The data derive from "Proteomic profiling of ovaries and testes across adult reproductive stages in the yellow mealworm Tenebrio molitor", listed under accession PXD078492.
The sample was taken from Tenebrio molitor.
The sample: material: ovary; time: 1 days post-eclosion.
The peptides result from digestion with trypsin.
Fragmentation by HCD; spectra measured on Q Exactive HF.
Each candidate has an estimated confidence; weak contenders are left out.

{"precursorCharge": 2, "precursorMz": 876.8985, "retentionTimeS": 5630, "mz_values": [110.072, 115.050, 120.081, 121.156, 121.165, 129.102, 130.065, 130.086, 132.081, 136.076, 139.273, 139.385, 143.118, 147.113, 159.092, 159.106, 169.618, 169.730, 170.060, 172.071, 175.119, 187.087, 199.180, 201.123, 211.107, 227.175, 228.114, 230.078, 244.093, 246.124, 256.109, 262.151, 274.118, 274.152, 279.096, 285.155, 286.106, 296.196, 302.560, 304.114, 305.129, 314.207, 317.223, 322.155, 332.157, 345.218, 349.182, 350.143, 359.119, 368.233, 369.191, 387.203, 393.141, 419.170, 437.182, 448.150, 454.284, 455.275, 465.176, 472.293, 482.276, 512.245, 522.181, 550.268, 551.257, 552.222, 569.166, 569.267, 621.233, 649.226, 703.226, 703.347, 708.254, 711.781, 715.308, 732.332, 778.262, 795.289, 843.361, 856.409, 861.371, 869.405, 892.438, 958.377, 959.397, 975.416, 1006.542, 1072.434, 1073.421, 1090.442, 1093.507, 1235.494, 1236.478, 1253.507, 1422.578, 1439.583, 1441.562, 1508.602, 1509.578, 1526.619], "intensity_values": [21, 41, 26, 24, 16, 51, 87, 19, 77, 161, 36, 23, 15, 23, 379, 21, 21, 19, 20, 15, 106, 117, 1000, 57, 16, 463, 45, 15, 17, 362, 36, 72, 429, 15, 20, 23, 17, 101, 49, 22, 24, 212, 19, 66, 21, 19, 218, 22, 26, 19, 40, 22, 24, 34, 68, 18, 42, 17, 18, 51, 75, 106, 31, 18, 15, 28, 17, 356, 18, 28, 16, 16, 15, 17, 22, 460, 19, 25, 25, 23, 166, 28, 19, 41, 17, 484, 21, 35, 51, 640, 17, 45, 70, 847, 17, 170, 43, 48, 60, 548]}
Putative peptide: LISWYDNEYGYSSR, 99%
Modifications: none | Mass error: +1.9 ppm | Protein match: glyceraldehyde-3-phosphate dehydrogenase (phosphorylating) (GEV33_007948, A0A8J6HIR4) | Location: 495-508 | Residues whose order the peaks leave open: none
Assigned peaks: 136.076 is imm Y, 159.092 is imm W, 175.119 is y(1)+, 199.180 is a(2)+, 201.123 is internal IS, 227.175 is b(2)+, 230.078 is internal DN, 244.093 is internal NE, 246.124 is internal SW-CO, 256.109 is internal SW-H2O, 262.151 is y(2)+, 274.118 is internal SW, 279.096 is internal YD, 296.196 is b(3)-H2O+, 314.207 is b(3)+, 332.157 is y(3)-NH3+, 349.182 is y(3)+, 359.119 is internal DNE, 369.191 is internal ISW-H2O, 387.203 is internal ISW, 393.141 is internal YDN, 419.170 is internal SWY-H2O, 437.182 is internal SWY, 465.176 is internal WYD, 482.276 is b(4)-H2O+, 512.245 is y(4)+, 522.181 is internal YDNE, 550.268 is internal ISWY, 551.257 is y(5)-H2O+, 569.267 is y(5)+, 711.781 is y(11)-NH3++, 715.308 is y(6)-NH3+, 732.332 is y(6)+, 843.361 is y(7)-H2O+, 861.371 is y(7)+, 975.416 is y(8)+, 1072.434 is y(9)-H2O+, 1073.421 is y(9)-NH3+, 1090.442 is y(9)+, 1235.494 is y(10)-H2O+, 1236.478 is y(10)-NH3+, 1253.507 is y(10)+, 1439.583 is y(11)+, 1508.602 is y(12)-H2O+, 1509.578 is y(12)-NH3+, 1526.619 is y(12)+